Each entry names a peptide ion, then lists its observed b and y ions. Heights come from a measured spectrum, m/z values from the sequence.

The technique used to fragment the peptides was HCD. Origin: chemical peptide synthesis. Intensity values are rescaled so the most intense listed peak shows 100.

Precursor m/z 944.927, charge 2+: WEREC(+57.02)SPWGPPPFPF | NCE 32
(166.0863, 1) y1,
(263.1390, 100) y2,
(316.1292, 1) b2,
(410.2074, 2) y3,
(472.2303, 4) b3,
(507.2602, 3) y4,
(594.7482, 5) b9^2+,
(601.2729, 3) b4,
(604.3130, 47) y5,
(643.2746, 17) b10^2+,
(691.8010, 11) b11^2+,
(701.3657, 29) y6,
(740.3273, 3) b12^2+,
(758.3872, 9) y7,
(761.3035, 5) b5,
(813.8616, 4) b13^2+,
(848.3356, 11) b6,
(862.3879, 1) b14^2+,
(945.3883, 1) b7,
(1041.5193, 4) y9,
(1131.4677, 15) b8,
(1188.4891, 36) b9,
(1285.5419, 12) b10,
(1382.5946, 1) b11,
(1626.7158, 10) b13

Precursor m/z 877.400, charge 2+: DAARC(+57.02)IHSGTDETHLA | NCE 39
(187.0713, 20) b2,
(258.1085, 17) b3,
(340.1979, 40) y3,
(414.2096, 32) b4,
(535.2458, 34) b10^2+,
(574.2402, 22) b5,
(592.7593, 100) b11^2+,
(657.2806, 65) b12^2+,
(687.3243, 39) b6,
(707.8044, 18) b13^2+,
(824.3832, 72) b7,
(911.4152, 17) b8,
(1184.5114, 65) b11

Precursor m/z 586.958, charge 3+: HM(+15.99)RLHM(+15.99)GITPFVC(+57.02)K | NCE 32
(147.1128, 35) y1,
(221.1050, 4) b3^2+,
(285.1016, 4) b2,
(307.1435, 100) y2,
(325.6702, 6) y5^2+,
(346.1765, 16) b5^2+,
(376.1940, 5) y6^2+,
(406.2119, 18) y3,
(419.6942, 9) b6^2+,
(441.2027, 5) b3,
(448.2049, 14) b7^2+,
(504.7469, 19) b8^2+,
(553.2803, 6) y4,
(554.2867, 5) b4,
(555.2708, 31) b9^2+,
(603.2939, 6) y10^2+,
(603.7972, 5) b10^2+,
(650.3331, 36) y5,
(659.8359, 3) y11^2+,
(677.3314, 50) b11^2+,
(691.3457, 11) b5,
(726.8656, 15) b12^2+,
(737.8865, 5) y12^2+,
(751.3807, 21) y6,
(806.8809, 3) b13^2+,
(811.4042, 12) y13^2+,
(838.3811, 4) b6,
(921.4863, 11) y8,
(1008.4866, 6) b8,
(1109.5343, 3) b9

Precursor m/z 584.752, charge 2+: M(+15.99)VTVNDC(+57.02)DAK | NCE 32
(147.1128, 5) y1,
(218.1499, 14) y2,
(247.1111, 37) b2,
(333.1768, 5) y3,
(348.1588, 13) b3,
(361.6423, 1) y6^2+,
(411.1765, 1) y7^2+,
(447.2272, 1) b4,
(461.7004, 1) y8^2+,
(493.2075, 16) y4,
(511.2346, 1) y9^2+,
(561.2701, 1) b5,
(608.2344, 11) y5,
(722.2774, 43) y6,
(821.3458, 28) y7,
(836.3277, 1) b7,
(922.3935, 100) y8,
(951.3547, 1) b8,
(1021.4619, 9) y9

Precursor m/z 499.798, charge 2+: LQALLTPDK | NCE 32
(147.1128, 29) y1,
(242.1499, 64) b2,
(262.1397, 4) y2,
(313.1870, 23) b3,
(359.1925, 65) y3,
(426.2711, 3) b4,
(443.2556, 4) y8^2+,
(460.2402, 28) y4,
(573.3243, 19) y5,
(686.4083, 21) y6,
(757.4454, 100) y7,
(885.5040, 10) y8

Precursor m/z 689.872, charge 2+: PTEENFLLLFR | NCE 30
(175.1190, 24) y1,
(199.1077, 49) b2,
(322.1874, 26) y2,
(328.1503, 20) b3,
(435.2714, 42) y3,
(457.1929, 29) b4,
(548.3555, 56) y4,
(661.4396, 46) y5,
(808.5080, 35) y6,
(922.5509, 58) y7,
(1051.5935, 67) y8,
(1180.6361, 100) y9,
(1281.6837, 84) y10

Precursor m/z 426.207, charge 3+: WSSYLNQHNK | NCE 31
(147.1128, 43) y1,
(261.1557, 51) y2,
(274.1186, 5) b2,
(320.6617, 11) y5^2+,
(377.2037, 15) y6^2+,
(398.2146, 57) y3,
(458.7354, 34) y7^2+,
(502.2514, 22) y8^2+,
(526.2732, 21) y4,
(545.7675, 25) y9^2+,
(640.3162, 100) y5,
(753.4002, 80) y6,
(916.4636, 11) y7